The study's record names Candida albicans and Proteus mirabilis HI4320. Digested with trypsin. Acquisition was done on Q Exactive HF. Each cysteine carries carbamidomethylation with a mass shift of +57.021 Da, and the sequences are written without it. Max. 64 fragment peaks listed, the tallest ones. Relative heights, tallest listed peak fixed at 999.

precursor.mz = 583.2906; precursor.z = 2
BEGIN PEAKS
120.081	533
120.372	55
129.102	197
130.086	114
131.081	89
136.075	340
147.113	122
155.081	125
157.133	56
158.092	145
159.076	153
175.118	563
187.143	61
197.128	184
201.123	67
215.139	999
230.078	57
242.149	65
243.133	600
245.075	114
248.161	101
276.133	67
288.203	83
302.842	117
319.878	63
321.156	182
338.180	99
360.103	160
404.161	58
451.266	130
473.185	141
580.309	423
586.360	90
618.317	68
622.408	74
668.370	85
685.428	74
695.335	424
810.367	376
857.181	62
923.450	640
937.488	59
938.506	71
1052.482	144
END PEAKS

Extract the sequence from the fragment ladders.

The precursor has m/z 583.2906 and charge 2+, which gives a neutral mass of 1164.567 Da.

The y-ion series, read from the C-terminus, with a start of 19.018 (water plus a proton):
y1 175.118: +156.100 = R
y2 338.180: +163.062 = Y
y3 451.266: +113.086 = L/I
y4 580.309: +129.043 = E
y5 695.335: +115.026 = D
y6 810.367: +115.032 = D
y7 923.450: +113.083 = L/I
y8 1052.482: +129.032 = E
Taking the last y ion from MH+ leaves 113.09 = L/I

Answer: the peptide is IEIDDELYR, with calculated mass 1164.566 Da. The mass differences alone cannot distinguish L from I.

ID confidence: firm, 99%
Marked peaks: 136.075: immonium Y, 158.092: y1-NH3, 175.118: y1, 215.139: a2, 243.133: b2, 245.075: internal DE, 321.156: y2-NH3, 338.180: y2, 360.103: internal DDE, 451.266: y3, 473.185: internal EIDD, 580.309: y4, 695.335: y5, 810.367: y6, 923.450: y7, 1052.482: y8